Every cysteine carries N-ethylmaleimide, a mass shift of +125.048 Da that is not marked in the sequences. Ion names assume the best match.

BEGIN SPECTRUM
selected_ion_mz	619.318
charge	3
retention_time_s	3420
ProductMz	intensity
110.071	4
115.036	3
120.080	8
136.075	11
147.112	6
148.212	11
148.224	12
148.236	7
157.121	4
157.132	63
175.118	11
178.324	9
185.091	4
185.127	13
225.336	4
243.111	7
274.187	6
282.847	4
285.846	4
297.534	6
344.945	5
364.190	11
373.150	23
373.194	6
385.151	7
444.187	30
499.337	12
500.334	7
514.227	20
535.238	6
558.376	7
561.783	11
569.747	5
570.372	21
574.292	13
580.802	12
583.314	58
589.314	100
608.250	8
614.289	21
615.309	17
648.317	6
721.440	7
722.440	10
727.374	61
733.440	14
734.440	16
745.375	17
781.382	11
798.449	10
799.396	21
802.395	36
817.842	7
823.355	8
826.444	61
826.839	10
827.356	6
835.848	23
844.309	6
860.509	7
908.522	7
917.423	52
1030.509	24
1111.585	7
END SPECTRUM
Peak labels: {"y1": 147.112, "y5": 535.238, "y6": 648.317, "y7": 745.375, "y7 2+": 373.194, "y8": 802.395, "y9": 917.423, "y10": 1030.509, "b6": 614.289, "b7": 727.374, "b7 2+": 364.190, "b8": 826.444, "b11": 1111.585, "a8": 798.449}
Putative peptide: RAAEEGLVIDGPLDDASK (very high)
Formula: C78H130N22O30 | Calculated mass: 1854.9323 Da | Explained intensity: 32% | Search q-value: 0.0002 | Species: Rhodotorula toruloides | Stretches of unproven order: R1-G6, D14-S17

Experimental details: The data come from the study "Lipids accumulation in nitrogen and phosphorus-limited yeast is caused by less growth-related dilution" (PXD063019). Organisms in this study: Yarrowia lipolytica and Rhodotorula toruloides. Sample conditions: strain: IFO0880; material: cells; method: label-free data-dependent acquisition, Orbitrap Fusion Lumos. Digestion enzyme: trypsin. Fragmentation: HCD.